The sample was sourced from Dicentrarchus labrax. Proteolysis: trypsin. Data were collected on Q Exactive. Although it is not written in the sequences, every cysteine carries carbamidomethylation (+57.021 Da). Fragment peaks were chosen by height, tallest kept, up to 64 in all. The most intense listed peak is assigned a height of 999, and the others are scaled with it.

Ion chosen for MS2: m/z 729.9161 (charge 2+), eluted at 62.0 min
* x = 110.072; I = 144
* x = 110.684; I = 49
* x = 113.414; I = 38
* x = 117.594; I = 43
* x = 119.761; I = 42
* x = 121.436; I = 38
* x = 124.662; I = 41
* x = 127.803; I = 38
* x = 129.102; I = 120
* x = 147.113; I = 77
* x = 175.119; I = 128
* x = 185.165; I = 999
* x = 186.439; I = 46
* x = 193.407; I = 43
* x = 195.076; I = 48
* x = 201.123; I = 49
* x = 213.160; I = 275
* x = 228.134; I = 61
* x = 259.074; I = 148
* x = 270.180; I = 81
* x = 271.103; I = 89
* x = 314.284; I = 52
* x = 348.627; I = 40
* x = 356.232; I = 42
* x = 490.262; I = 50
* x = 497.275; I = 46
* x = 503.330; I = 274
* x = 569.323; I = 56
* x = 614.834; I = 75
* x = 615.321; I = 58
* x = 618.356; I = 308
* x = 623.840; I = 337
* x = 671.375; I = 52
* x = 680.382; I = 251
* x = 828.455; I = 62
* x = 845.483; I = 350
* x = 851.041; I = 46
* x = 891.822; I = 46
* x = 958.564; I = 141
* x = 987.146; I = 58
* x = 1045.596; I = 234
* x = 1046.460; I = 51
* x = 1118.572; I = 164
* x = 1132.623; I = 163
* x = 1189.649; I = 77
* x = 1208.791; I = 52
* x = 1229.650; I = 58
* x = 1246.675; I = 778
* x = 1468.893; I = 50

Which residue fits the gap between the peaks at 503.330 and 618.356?
With a residue mass of 115.027, aspartate (D) matches the gap of 115.026.

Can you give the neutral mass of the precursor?
1457.818 Da, the result of (m/z minus 1.00728) times 2.

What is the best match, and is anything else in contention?
VLGGSSLNLDSIRK
Confidence: secure

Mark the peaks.
129.102 = y1-18, 147.113 = y1, 185.165 = a2, 201.123 = internal SL, 213.160 = b2, 228.134 = internal LN, 270.180 = b3, 503.330 = y4, 614.834 = y12-18^2, 615.321 = y12-17^2, 618.356 = y5, 623.840 = y12^2, 671.375 = y13-18^2, 680.382 = y13^2, 828.455 = y7-17, 845.483 = y7, 958.564 = y8, 1045.596 = y9, 1132.623 = y10, 1189.649 = y11, 1229.650 = y12-17, 1246.675 = y12

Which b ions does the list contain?
b2 and b3.

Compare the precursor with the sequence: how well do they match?
Error in ppm: -1.7 (calculated m/z 729.9174).